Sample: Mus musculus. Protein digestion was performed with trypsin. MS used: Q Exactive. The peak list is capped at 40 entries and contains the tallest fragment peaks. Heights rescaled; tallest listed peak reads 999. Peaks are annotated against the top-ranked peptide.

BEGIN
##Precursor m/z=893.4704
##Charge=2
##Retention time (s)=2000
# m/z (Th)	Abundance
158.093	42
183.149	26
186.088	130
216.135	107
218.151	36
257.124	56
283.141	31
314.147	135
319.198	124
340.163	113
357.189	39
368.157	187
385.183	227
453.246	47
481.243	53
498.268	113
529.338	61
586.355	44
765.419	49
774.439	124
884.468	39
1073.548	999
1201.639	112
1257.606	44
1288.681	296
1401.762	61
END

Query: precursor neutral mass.
1784.926 Da [(m/z − 1.00728) × 2].

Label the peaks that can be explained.
218.15,y2
319.20,y3
529.34,y5
586.36,y6
774.44,y8
1073.55,y11
1201.64,y12
1288.68,y13
1401.76,y14
765.42,y16^2
186.09,b2
257.12,b3
314.15,b4
385.18,b5
498.27,b6
1257.61,b14
368.16,b5-17
481.24,b6-17
158.09,a2
357.19,a5
884.47,prec-18^2
216.14,int(SK)

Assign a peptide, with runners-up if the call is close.
NAAGAISKPSDSTGPITAK, probability 99%